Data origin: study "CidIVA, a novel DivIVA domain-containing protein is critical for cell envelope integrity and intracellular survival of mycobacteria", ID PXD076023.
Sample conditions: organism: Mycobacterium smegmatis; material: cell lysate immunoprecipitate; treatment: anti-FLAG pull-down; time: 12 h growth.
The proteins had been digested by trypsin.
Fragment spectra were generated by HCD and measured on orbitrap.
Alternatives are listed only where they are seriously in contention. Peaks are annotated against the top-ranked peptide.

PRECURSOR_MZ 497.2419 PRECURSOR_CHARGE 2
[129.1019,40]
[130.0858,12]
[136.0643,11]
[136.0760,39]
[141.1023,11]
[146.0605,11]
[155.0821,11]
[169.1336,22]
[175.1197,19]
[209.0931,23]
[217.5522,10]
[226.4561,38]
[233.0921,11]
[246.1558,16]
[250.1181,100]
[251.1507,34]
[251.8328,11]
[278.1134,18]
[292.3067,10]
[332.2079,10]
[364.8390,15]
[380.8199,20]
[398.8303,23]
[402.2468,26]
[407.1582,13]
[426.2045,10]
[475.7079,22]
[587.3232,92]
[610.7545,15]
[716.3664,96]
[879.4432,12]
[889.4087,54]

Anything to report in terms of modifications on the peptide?
Nope.

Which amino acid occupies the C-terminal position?
R = arginine.

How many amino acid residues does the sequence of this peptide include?
Length: 9 residues.

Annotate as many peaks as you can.
175.1197 → y1
246.1558 → y2
402.2468 → y4
587.3232 → y6
716.3664 → y7
879.4432 → y8
278.1134 → b2
407.1582 → b3
250.1181 → a2
136.0760 → imm. Y

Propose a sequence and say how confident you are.
NYEGQGVAR, probability 0.99

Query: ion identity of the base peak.
m/z 250.1181 is due to a2, that is, the first 2 residues (NY), charge 1+, minus CO.

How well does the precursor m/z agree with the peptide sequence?
Against the calculated m/z of 497.2411, the error is +1.7 ppm.

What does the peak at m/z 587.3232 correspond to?
m/z 587.3232: y6, the last 6 residues (GQGVAR), charge 1+.

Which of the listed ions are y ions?
y1, y2, y4, y6, y7 and y8.